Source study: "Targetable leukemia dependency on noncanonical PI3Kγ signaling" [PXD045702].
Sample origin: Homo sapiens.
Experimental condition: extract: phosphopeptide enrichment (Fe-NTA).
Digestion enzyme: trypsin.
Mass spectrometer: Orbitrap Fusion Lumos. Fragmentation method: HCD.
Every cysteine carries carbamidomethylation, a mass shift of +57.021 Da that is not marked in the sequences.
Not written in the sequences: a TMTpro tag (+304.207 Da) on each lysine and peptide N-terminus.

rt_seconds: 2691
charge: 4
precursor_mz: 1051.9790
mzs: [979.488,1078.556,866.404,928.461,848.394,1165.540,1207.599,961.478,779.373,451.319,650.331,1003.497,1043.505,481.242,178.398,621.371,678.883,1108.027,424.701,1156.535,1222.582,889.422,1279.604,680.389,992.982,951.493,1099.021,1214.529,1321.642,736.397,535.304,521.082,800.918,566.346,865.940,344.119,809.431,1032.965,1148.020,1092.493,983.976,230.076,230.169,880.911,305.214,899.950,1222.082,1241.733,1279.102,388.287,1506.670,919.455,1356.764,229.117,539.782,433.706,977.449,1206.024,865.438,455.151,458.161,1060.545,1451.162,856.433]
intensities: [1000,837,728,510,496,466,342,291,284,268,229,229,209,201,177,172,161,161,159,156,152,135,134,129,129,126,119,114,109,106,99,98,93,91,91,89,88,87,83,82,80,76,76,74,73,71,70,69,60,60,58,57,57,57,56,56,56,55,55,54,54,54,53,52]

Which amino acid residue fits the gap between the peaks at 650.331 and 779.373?
The difference is 129.042, which corresponds to glutamate (E), residue mass 129.043.

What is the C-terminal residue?
That is lysine (K).

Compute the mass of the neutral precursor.
4203.887 Da; that is (m/z − 1.00728) times 4.

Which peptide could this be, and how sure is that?
TEDESLVENNDNIDETEGS(ph)EEDDKENDK (confident, 99%)

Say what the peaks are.
451.32 (y1); 566.35 (y2); 680.39 (y3); 809.43 (y4); 1241.73 (y5); 621.37 (y5++); 1356.76 (y6); 678.88 (y6++); 736.40 (y7++); 800.92 (y8++); 865.44 (y9++); 977.45 (y11++); 1092.49 (y13++); 1214.53 (y15++); 535.30 (b2); 650.33 (b3); 779.37 (b4); 866.40 (b5); 979.49 (b6); 1078.56 (b7); 1207.60 (b8); 1321.64 (b9); 856.43 (y9-H2O++); 899.95 (y10-H3PO4++); 928.46 (y11-H3PO4++); 992.98 (y12-H3PO4++); 1032.97 (y12-H2O++); 1043.51 (y13-H3PO4++); 1108.03 (y14-H3PO4++); 1148.02 (y14-H2O++); 1165.54 (y15-H3PO4++); 1206.02 (y15-NH3++); 1222.08 (y16-H3PO4++); 1279.10 (y17-H3PO4++); 848.39 (b5-H2O); 961.48 (b6-H2O); 1060.55 (b7-H2O); 951.49 (a6); 229.12 (int(VE)); 230.08 (int(ND)); 344.12 (int(NND)); 458.16 (int(NNDN)); 305.21 (tag ion); 865.94 (y9++ isotope); 1222.58 (y16-H3PO4++ isotope); 1279.60 (y17-H3PO4++ isotope)